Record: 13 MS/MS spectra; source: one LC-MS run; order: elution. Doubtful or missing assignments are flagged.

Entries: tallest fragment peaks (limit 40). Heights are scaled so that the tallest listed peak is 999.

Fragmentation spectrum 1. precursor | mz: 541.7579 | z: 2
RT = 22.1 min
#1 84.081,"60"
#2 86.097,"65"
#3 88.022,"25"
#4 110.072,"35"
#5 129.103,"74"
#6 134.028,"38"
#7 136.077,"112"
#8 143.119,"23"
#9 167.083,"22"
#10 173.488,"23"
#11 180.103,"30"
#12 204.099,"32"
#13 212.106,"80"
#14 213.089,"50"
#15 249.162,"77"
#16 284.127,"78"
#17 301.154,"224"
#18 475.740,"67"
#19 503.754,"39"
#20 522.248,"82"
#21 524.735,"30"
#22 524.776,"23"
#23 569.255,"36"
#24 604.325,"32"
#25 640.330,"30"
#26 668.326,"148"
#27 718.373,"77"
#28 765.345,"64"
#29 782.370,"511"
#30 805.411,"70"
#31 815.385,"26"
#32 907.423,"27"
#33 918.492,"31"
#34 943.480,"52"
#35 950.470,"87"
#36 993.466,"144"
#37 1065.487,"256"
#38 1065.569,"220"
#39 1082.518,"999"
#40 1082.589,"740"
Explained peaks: {"86.097": "L/I immonium", "110.072": "H immonium", "204.099": "y2", "284.127": "y3-NH3", "301.154": "y3", "569.255": "b5", "604.325": "b6-CH4SO", "640.330": "a6", "668.326": "b6", "718.373": "b7-CH4SO", "765.345": "b7-NH3", "782.370": "b7", "993.466": "b9", "1082.518": "precursor"}
Possible identities:
* IM[+15.9949]HGNVNPNA (0.95)
Modifications: oxidation on M2; Elemental formula: C44H71N15O15S; Explained intensity: 51%; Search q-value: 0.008; Precursor neutral mass: 1081.501 Da; Order taken from the database: I1-N5

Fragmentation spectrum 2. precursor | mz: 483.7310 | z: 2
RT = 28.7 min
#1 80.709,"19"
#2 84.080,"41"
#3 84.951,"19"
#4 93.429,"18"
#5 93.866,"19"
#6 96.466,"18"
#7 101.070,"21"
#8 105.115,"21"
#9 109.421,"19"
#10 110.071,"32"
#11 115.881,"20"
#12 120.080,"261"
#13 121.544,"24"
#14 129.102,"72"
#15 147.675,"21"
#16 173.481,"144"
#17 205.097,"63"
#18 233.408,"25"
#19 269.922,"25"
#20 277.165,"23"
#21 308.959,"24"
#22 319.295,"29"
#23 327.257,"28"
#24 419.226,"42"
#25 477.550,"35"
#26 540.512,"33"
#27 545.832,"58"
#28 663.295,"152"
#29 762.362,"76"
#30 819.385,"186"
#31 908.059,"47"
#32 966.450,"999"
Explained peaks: none made
Possible identities: none found
Precursor neutral mass: 965.447 Da

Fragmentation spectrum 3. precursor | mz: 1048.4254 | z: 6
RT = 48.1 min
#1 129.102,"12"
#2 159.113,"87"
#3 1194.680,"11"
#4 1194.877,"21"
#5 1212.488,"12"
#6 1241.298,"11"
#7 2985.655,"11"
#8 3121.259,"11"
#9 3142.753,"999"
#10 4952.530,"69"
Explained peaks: none made
Possible identities: unknown
Precursor neutral mass: 6284.509 Da

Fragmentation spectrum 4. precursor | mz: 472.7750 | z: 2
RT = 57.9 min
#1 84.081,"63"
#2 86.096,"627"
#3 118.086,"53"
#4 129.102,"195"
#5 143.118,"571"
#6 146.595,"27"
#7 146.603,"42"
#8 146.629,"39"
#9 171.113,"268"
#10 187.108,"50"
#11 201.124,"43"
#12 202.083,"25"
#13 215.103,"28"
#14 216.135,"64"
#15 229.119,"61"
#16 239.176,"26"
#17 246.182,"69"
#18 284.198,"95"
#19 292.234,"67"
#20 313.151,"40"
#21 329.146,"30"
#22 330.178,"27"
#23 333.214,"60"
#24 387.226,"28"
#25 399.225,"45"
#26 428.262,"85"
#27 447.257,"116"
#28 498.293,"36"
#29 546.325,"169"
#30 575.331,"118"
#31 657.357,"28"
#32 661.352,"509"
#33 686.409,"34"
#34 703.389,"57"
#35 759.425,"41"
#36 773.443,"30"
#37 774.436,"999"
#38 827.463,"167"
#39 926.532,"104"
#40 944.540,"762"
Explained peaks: {"84.081": "K-NH3 immonium", "118.086": "y1", "143.118": "a2", "171.113": "b2", "246.182": "y2", "333.214": "y3", "774.436": "y8", "827.463": "b9", "944.540": "precursor"}
Possible identities:
* AVAGDVVSKV (0.90)
Modifications: none; Elemental formula: C41H73N11O14; Explained intensity: 51%; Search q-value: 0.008; Precursor neutral mass: 943.535 Da; Order taken from the database: A1-V2, A3-V7

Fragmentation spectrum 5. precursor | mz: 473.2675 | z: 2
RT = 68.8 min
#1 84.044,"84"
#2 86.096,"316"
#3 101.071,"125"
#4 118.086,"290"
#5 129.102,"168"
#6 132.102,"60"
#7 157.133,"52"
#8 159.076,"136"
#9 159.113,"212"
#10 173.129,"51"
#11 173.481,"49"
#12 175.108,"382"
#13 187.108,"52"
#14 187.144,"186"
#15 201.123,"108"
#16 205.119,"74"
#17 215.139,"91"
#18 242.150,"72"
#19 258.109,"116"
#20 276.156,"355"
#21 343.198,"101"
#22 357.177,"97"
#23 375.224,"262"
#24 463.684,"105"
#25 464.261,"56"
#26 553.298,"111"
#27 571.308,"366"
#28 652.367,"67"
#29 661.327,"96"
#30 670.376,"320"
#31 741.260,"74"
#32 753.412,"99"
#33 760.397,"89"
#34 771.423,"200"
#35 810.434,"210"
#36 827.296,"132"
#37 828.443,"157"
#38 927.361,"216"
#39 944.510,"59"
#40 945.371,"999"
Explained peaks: {"84.044": "E-H2O immonium", "86.096": "L/I immonium", "101.071": "Q immonium", "118.086": "y1", "159.076": "int(TG)", "173.129": "int(VT-CO)", "175.108": "y2", "187.144": "a2", "201.123": "int(VT)", "215.139": "b2", "242.150": "int(LQ)", "258.109": "int(QE)", "276.156": "y3", "343.198": "b3", "357.177": "int(QEV)", "375.224": "y4", "464.261": "precursor-H2O²⁺", "553.298": "b5-H2O", "571.308": "b5", "652.367": "b6-H2O", "670.376": "b6", "753.412": "b7-H2O", "771.423": "b7", "810.434": "b8-H2O", "828.443": "b8"}
Possible identities:
* TLQEVVTGV (0.90)
Modifications: none; Elemental formula: C41H72N10O15; Explained intensity: 64%; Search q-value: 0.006; Precursor neutral mass: 944.520 Da; Order taken from the database: T1-L2, E4-V5

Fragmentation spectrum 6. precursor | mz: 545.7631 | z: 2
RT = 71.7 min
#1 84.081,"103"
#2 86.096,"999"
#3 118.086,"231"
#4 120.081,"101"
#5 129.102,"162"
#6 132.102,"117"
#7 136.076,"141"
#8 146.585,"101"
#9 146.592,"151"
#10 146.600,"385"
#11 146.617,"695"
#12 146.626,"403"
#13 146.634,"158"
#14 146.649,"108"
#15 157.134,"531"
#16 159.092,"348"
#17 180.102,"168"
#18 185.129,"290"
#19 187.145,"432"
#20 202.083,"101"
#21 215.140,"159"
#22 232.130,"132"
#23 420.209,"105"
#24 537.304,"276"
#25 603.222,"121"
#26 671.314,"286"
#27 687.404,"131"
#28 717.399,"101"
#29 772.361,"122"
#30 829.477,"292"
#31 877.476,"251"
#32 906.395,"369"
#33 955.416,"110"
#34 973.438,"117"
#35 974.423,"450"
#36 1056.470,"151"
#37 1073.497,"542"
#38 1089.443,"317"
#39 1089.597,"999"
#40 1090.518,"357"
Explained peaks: {"86.096": "L/I immonium", "118.086": "y1", "232.130": "y2", "420.209": "y4", "671.314": "b7", "772.361": "b8", "955.416": "b10-H2O", "973.438": "b10", "1090.518": "precursor"}
Possible identities:
* MLNPGSATSNV (0.70)
Precursor neutral mass: 1089.512 Da

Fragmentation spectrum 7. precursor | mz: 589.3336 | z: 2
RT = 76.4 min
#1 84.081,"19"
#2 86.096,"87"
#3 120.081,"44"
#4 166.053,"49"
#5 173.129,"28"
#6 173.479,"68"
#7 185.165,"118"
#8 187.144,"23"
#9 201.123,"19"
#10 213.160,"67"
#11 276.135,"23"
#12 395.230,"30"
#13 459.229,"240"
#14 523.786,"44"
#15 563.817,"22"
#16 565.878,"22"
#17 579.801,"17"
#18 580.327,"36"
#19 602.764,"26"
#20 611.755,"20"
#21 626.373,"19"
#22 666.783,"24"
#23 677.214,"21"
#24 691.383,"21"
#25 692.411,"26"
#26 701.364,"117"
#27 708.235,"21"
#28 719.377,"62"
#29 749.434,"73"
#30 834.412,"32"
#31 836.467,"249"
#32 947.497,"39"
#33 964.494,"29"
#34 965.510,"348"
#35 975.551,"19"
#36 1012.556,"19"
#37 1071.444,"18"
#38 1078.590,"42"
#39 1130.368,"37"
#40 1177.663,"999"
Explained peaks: {"86.096": "L/I immonium", "120.081": "F immonium", "185.165": "a2", "213.160": "b2", "523.786": "b10²⁺", "580.327": "precursor-H2O²⁺", "692.411": "y6", "749.434": "y7", "836.467": "y8", "947.497": "y9-H2O", "965.510": "y9", "1078.590": "y10", "1177.663": "precursor"}
Possible identities:
* VLESGGFRSLL (0.99)
Modifications: none; Elemental formula: C53H88N14O16; Explained intensity: 67%; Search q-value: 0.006; Precursor neutral mass: 1176.653 Da; Order taken from the database: G6-L10

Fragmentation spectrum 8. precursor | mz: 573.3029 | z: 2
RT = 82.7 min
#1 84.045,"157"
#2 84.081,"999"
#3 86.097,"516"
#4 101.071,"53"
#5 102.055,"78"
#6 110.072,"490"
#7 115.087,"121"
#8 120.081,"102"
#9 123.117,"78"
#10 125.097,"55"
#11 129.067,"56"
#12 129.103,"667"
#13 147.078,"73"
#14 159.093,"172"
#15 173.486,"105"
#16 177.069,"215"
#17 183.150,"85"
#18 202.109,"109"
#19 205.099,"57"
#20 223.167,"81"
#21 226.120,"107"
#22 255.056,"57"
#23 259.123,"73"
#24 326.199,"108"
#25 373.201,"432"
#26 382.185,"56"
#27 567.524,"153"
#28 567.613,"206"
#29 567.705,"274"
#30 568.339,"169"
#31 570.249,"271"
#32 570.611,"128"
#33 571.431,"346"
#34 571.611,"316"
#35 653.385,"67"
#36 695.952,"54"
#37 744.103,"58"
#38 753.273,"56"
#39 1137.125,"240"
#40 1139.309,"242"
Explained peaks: none made
Possible identities: unknown
Precursor neutral mass: 1144.591 Da

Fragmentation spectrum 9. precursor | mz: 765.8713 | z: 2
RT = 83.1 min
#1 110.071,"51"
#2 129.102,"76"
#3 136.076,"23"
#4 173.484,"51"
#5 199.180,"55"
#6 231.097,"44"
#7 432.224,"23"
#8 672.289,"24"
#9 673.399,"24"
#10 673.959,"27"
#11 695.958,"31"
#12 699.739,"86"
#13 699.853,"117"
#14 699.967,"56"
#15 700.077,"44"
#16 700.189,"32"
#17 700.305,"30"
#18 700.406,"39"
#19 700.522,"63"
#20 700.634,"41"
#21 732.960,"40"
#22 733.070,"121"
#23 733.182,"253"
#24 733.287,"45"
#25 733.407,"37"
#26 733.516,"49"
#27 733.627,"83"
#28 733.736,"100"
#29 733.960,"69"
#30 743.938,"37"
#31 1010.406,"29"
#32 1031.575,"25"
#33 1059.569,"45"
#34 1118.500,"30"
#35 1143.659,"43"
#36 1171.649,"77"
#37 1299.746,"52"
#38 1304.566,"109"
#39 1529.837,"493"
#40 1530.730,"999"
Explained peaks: {"110.071": "H immonium", "136.076": "Y immonium", "199.180": "a2", "432.224": "y3", "1118.500": "y9", "1304.566": "y11", "1530.730": "precursor"}
Possible identities:
* LLGEEDEEALHYL (0.60)
Precursor neutral mass: 1529.728 Da

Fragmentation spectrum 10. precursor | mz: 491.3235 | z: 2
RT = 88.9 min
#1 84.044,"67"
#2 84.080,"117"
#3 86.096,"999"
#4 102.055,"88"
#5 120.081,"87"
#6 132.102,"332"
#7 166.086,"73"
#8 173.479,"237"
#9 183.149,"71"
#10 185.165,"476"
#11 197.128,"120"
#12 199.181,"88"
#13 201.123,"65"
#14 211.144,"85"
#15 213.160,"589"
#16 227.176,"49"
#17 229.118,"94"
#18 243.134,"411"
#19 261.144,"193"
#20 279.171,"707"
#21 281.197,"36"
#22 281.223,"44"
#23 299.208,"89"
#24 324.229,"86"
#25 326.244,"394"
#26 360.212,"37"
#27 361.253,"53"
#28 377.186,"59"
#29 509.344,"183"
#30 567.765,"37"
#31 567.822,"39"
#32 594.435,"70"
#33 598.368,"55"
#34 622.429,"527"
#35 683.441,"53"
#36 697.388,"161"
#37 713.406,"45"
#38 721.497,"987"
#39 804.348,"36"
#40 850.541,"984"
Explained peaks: {"84.044": "E-H2O immonium", "84.080": "K-NH3 immonium", "86.096": "L/I immonium", "102.055": "E immonium", "132.102": "y1", "183.149": "int(LP-CO)", "185.165": "int(LV-CO)", "199.181": "int(IL-CO)", "201.123": "int(VE-CO)", "211.144": "int(LP)", "213.160": "int(LV)", "227.176": "int(IL)", "229.118": "int(VE)", "243.134": "y2-H2O", "261.144": "y2", "281.197": "b3-H2O", "299.208": "b3", "324.229": "int(LPI)", "326.244": "int(ILV)", "360.212": "y3", "361.253": "b7²⁺", "509.344": "b5", "594.435": "a6", "622.429": "b6", "721.497": "b7", "850.541": "b8"}
Possible identities:
* KGLPILVEL (0.90)
Modifications: none; Elemental formula: C47H84N10O12; Explained intensity: 80%; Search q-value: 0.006; Precursor neutral mass: 980.632 Da; Order taken from the database: K1-L3, P4-I5

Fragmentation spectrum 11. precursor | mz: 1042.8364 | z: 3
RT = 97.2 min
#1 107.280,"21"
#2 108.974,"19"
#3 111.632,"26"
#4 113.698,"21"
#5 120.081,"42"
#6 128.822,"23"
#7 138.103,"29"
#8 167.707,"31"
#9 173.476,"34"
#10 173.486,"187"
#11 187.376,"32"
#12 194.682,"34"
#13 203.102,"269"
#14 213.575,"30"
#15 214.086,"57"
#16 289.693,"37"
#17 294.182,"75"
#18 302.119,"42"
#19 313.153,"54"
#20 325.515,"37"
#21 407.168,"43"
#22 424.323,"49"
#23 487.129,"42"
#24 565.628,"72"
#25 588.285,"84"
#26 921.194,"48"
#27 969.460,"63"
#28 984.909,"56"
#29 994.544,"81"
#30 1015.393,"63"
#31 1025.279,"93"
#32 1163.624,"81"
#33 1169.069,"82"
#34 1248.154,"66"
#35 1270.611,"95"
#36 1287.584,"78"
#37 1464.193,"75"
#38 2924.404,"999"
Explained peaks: none made
Possible identities: no confident match
Precursor neutral mass: 3125.487 Da

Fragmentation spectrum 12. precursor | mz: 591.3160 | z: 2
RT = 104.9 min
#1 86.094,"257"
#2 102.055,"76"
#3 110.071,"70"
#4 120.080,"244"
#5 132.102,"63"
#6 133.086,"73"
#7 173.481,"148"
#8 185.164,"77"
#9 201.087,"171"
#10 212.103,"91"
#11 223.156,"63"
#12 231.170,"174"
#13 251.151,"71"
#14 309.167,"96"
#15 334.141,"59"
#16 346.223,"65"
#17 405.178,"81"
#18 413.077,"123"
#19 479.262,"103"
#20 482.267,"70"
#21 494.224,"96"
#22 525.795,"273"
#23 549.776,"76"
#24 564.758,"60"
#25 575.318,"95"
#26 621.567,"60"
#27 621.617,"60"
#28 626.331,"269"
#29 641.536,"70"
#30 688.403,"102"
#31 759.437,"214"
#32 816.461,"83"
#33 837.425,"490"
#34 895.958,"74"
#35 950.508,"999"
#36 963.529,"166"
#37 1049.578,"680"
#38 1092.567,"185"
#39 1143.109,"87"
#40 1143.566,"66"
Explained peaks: {"86.094": "L/I immonium", "102.055": "E immonium", "120.080": "F immonium", "185.164": "a2", "201.087": "y2-H2O", "334.141": "int(GFE)", "405.178": "y4-H2O", "494.224": "y5", "575.318": "b5", "688.403": "b6", "759.437": "b7", "816.461": "b8", "963.529": "b9", "1092.567": "b10"}
Possible identities:
* IVTNFLAGFEA (0.98)
Modifications: none; Elemental formula: C56H84N12O16; Explained intensity: 30%; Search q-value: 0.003; Precursor neutral mass: 1180.617 Da; Order taken from the database: I1-F5

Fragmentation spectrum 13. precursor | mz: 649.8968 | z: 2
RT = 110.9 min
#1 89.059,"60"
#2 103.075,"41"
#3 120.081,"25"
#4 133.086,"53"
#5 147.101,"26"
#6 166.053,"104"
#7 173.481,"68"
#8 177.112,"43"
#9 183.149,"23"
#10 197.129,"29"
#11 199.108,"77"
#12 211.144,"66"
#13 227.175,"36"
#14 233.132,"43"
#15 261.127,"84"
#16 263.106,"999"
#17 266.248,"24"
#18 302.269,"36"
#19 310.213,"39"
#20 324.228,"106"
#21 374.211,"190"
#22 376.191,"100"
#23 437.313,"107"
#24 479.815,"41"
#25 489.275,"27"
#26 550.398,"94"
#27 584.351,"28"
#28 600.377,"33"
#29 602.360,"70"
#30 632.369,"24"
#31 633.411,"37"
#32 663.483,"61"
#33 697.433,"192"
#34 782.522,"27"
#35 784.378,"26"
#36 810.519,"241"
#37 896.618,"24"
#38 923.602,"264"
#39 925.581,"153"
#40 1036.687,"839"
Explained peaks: none made
Possible identities: no peptide assigned
Precursor neutral mass: 1297.779 Da

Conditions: The biological source of the sample is Homo sapiens. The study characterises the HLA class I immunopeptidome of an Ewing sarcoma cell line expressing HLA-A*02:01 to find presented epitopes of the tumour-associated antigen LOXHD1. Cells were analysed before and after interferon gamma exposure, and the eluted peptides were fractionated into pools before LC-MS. Sample conditions: run type: fraction series; strain: SK-N-MC expressing HLA-A*02:01; material: cells; health: Ewing sarcoma; treatment: untreated; extract: HLA class I peptides (bb7.2 immunoprecipitation); fraction: 9. The experiment did not involve protease digestion of the sample. Measurements were performed with Orbitrap Fusion as the instrument.